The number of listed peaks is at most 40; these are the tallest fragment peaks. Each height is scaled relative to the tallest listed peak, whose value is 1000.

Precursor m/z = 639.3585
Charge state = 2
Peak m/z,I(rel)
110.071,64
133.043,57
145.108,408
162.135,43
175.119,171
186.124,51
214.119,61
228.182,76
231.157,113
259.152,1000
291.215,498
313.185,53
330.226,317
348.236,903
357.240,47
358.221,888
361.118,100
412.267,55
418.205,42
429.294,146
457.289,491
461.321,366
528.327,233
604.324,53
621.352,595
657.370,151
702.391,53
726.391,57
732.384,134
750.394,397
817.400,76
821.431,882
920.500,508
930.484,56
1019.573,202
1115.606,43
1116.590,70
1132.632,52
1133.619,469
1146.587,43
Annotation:
y1	291.22
y2	348.24
y3	461.32
y4	621.35
y5	750.39
y6	821.43
y7	920.50
y8	1019.57
b1	259.15
b2	358.22
b3	457.29
b4	528.33
b5	657.37
b6	817.40
b7	930.48
y4-17	604.32
y5-18	732.38
a1	231.16
a2	330.23
a3	429.29
AEC(+57.02) internal	361.12
Imm-C(cam)	133.04
intact tag	145.11
Leading candidate: (+144.10)-NVVAEC(+57.02)LGK(+144.10) - almost certain
Modified residues: an iTRAQ 4-plex tag on the N-terminus, carbamidomethylation on C6 and an iTRAQ 4-plex tag on K9
Calculated mass: 1276.7053 Da
Share of listed intensity explained: 86%
Bonds covered: 8 of 8
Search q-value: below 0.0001
Species: Mus musculus

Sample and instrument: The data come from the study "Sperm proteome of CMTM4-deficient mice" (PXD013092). Sample: Mus musculus. The digestion used trypsin. Instrument of acquisition: Q Exactive.